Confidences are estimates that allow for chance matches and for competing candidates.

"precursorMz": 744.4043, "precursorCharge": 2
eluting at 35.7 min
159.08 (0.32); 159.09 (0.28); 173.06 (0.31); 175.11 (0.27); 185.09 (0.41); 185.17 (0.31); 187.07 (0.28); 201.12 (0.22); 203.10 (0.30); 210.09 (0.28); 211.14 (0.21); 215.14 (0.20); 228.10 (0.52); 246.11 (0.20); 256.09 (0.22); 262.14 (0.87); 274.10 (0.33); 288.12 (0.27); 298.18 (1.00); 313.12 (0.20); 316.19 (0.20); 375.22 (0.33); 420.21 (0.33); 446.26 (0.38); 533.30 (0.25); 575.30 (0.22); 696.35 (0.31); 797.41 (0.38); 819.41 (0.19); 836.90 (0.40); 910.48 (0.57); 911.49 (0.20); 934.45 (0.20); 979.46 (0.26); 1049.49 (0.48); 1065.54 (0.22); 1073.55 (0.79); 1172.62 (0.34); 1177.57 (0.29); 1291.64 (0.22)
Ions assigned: 420.21 -> y(4), 533.30 -> y(5) +L, 696.35 -> y(6) +Y, 797.41 -> y(7) +T, 910.48 -> y(8) +L, 1073.55 -> y(9) +Y, 1172.62 -> y(10) +V, 203.10 -> b(2) +TT, 316.19 -> b(3) +L, 185.09 -> b(2)-H2O, 298.18 -> b(3)-H2O, 175.11 -> a(2)
Proposed peptide: TTLVYLTYLGSEK (almost certain, 99%)
Modified residues: none
Formula: C69H110N14O22
Theoretical neutral mass: 1486.7919 Da
Precursor mass error: +1.4 ppm
Intensity explained: 38%
Bond coverage: 8 of 12
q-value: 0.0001
Measured neutral mass: 1486.794 Da
Residues the ladder does not order: G10-K13
Probable co-eluting peptide: DGTGEVSFFNKDDMLEAIDK (3+), giving 173.06 -> b(2), 262.14 -> y(2), 274.10 -> b(3), 375.22 -> y(3), 446.26 -> y(4), 575.30 -> y(5), 934.45 -> y(8), 1049.49 -> y(9), 1177.57 -> y(10)

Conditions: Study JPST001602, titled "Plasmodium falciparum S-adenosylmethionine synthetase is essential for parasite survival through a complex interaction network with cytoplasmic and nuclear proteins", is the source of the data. Conditions of this sample: organism: Plasmodium falciparum; strain: NF54; extract: streptavidin pull-down of biotinylated proteins; method: nanoLC-MS/MS Orbitrap Exploris 480 DDA positive mode. Proteolytic enzyme: trypsin. The experiment used HCD for fragmentation.